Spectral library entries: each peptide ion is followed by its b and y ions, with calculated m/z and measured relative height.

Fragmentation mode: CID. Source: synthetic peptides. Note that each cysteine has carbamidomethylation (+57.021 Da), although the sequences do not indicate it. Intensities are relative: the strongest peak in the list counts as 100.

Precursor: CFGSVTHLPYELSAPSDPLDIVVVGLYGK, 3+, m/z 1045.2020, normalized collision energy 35
[
365.128 [1] [b3]
367.198 [4] [y3]
368.224 [2] [y7^2]
395.171 [2] [b7^2]
452.160 [1] [b4]
474.300 [1] [y9^2]
480.282 [1] [y4]
500.239 [2] [b9^2]
537.303 [18] [y5]
551.228 [1] [b5]
581.771 [3] [b10^2]
588.355 [2] [y11^2]
636.372 [11] [y6]
646.292 [10] [b11^2]
652.276 [6] [b6]
694.395 [5] [y13^2]
702.834 [13] [b12^2]
735.440 [14] [y7]
737.911 [6] [y14^2]
746.350 [5] [b13^2]
781.869 [29] [b14^2]
786.438 [100] [y15^2]
789.335 [3] [b7]
821.956 [10] [y16^2]
834.508 [13] [y8]
865.472 [8] [y17^2]
873.911 [8] [b16^2]
902.419 [11] [b8]
922.014 [12] [y18^2]
931.425 [34] [b17^2]
947.592 [9] [y9]
979.951 [3] [b18^2]
986.536 [7] [y19^2]
999.472 [11] [b9]
1036.493 [15] [b19^2]
1062.619 [7] [y10]
1068.067 [1] [y20^2]
1116.594 [5] [y21^2]
1150.549 [8] [b21^2]
1162.535 [7] [b10]
1175.703 [7] [y11]
1200.083 [10] [b22^2]
1249.617 [10] [b23^2]
1272.756 [41] [y12]
1291.578 [11] [b11]
1292.189 [3] [y24^2]
1299.151 [37] [b24^2]
1327.662 [5] [b25^2]
1341.723 [8] [y25^2]
1384.204 [10] [b26^2]
1385.239 [1] [y26^2]
1387.783 [16] [y13]
1404.662 [9] [b12]
1413.750 [3] [y27^2]
1465.736 [7] [b27^2]
1474.815 [4] [y14]
1491.694 [10] [b13]
1494.247 [1] [b28^2]
1562.731 [59] [b14]
1571.868 [75] [y15]
1642.905 [5] [y16]
1659.784 [1] [b15]
1729.937 [5] [y17]
1861.843 [2] [b17]
1972.064 [1] [y19]
]

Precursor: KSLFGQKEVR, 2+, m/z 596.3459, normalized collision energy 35
[
175.119 [7] [y1]
216.134 [3] [b2]
267.158 [1] [b5^2]
274.187 [72] [y2]
329.218 [2] [b3]
330.195 [8] [y5^2]
331.187 [2] [b6^2]
395.235 [2] [b7^2]
403.230 [7] [y3]
432.240 [19] [y7^2]
459.756 [2] [b8^2]
476.287 [11] [b4]
488.782 [45] [y8^2]
509.290 [2] [b9^2]
531.325 [14] [y4]
532.298 [100] [y9^2]
659.383 [10] [y5]
661.367 [6] [b6]
716.405 [58] [y6]
789.462 [9] [b7]
863.473 [49] [y7]
918.504 [43] [b8]
976.557 [16] [y8]
1017.573 [14] [b9]
1063.589 [35] [y9]
]

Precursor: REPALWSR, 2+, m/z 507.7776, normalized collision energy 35
[
175.119 [15] [y1]
262.151 [3] [y2]
281.161 [1] [y4^2]
284.166 [1] [b5^2]
286.151 [26] [b2]
316.679 [1] [y5^2]
365.206 [6] [y6^2]
377.206 [2] [b6^2]
383.204 [1] [b3]
420.722 [1] [b7^2]
429.727 [2] [y7^2]
448.230 [5] [y3]
454.241 [6] [b4]
561.314 [4] [y4]
567.325 [36] [b5]
632.352 [3] [y5]
729.404 [100] [y6]
753.404 [30] [b6]
840.436 [29] [b7]
858.447 [33] [y7]
]

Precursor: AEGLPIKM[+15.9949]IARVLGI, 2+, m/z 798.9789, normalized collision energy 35
[
258.108 [16] [b3]
302.207 [1] [y3]
355.216 [1] [b7^2]
371.193 [11] [b4]
371.253 [11] [y7^2]
401.276 [1] [y4]
468.245 [5] [b5]
508.818 [7] [y9^2]
520.794 [6] [b10^2]
557.377 [15] [y5]
565.360 [1] [y10^2]
581.329 [5] [b6]
598.845 [17] [b11^2]
613.886 [100] [y11^2]
628.414 [19] [y6]
648.379 [30] [b12^2]
670.428 [12] [y12^2]
698.939 [92] [y13^2]
704.921 [80] [b13^2]
709.424 [7] [b7]
733.432 [44] [b14^2]
741.498 [19] [y7]
763.460 [10] [y14^2]
856.460 [2] [b8]
888.534 [21] [y8]
969.544 [3] [b9]
1016.628 [14] [y9]
1040.581 [12] [b10]
1129.713 [3] [y10]
1196.682 [2] [b11]
1226.765 [58] [y11]
1295.750 [3] [b12]
1396.871 [2] [y13]
]

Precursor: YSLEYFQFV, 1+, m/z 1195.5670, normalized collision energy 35
[
364.187 [1] [b3]
393.213 [2] [y3]
493.229 [9] [b4]
540.282 [8] [y4]
656.293 [11] [b5]
703.345 [10] [y5]
803.361 [29] [b6]
832.388 [4] [y6]
931.420 [62] [b7]
945.472 [6] [y7]
1032.504 [5] [y8]
1078.488 [100] [b8]
]

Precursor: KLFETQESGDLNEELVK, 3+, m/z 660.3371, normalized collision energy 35
[
195.131 [1] [b3^2]
242.186 [6] [b2]
246.181 [10] [y2]
309.179 [1] [y5^2]
310.176 [3] [b5^2]
359.265 [13] [y3]
366.200 [6] [y6^2]
374.205 [6] [b6^2]
389.255 [10] [b3]
422.742 [7] [y7^2]
438.727 [13] [b7^2]
480.256 [12] [y8^2]
482.243 [19] [b8^2]
488.308 [24] [y4]
508.767 [13] [y9^2]
518.297 [18] [b4]
552.283 [36] [y10^2]
568.267 [76] [b10^2]
616.804 [60] [y11^2]
617.350 [46] [y5]
619.345 [24] [b5]
624.809 [67] [b11^2]
680.833 [7] [y12^2]
681.830 [6] [b12^2]
731.357 [91] [y13^2]
731.393 [91] [y6]
746.352 [27] [b13^2]
747.404 [21] [b6]
810.873 [24] [b14^2]
844.477 [26] [y7]
869.413 [19] [y15^2]
876.446 [46] [b7]
916.949 [100] [b16^2]
959.504 [16] [y8]
963.478 [15] [b8]
1016.526 [22] [y9]
1020.500 [7] [b9]
1103.558 [9] [y10]
1135.527 [15] [b10]
1232.600 [4] [y11]
1248.611 [3] [b11]
1590.749 [1] [y14]
]

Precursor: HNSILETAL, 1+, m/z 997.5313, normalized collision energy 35
[
304.187 [1] [y3]
339.141 [3] [b3]
433.229 [1] [y4]
452.225 [9] [b4]
546.313 [1] [y5]
565.309 [22] [b5]
659.397 [2] [y6]
694.352 [49] [b6]
746.429 [1] [y7]
795.400 [40] [b7]
860.472 [1] [y8]
866.437 [100] [b8]
]

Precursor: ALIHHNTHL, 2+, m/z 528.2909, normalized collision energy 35
[
185.128 [4] [b2]
218.139 [1] [b4^2]
269.161 [8] [y2]
298.213 [2] [b3]
311.159 [3] [y5^2]
370.208 [7] [y3]
379.688 [27] [y6^2]
394.214 [1] [b7^2]
435.271 [12] [b4]
436.230 [37] [y7^2]
462.744 [100] [b8^2]
484.251 [10] [y4]
492.772 [6] [y8^2]
572.330 [5] [b5]
621.310 [34] [y5]
686.373 [5] [b6]
758.369 [21] [y6]
787.421 [9] [b7]
871.453 [4] [y7]
924.480 [3] [b8]
984.537 [1] [y8]
]

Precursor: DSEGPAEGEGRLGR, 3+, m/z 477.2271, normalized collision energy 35
[
173.116 [1] [y3^2]
175.119 [5] [y1]
203.066 [8] [b2]
232.140 [1] [y2]
251.166 [1] [y4^2]
279.677 [2] [y5^2]
332.109 [5] [b3]
344.198 [1] [y6^2]
345.224 [1] [y3]
372.709 [14] [y7^2]
389.130 [5] [b4]
437.230 [3] [y8^2]
472.749 [1] [y9^2]
486.183 [1] [b5]
501.326 [1] [y4]
521.275 [39] [y10^2]
543.228 [1] [b11^2]
549.786 [100] [y11^2]
557.220 [1] [b6]
558.347 [1] [y5]
599.770 [1] [b12^2]
614.307 [45] [y12^2]
628.281 [1] [b13^2]
657.823 [1] [y13^2]
686.263 [4] [b7]
687.390 [1] [y6]
743.284 [1] [b8]
744.411 [1] [y7]
872.327 [1] [b9]
873.454 [1] [y8]
]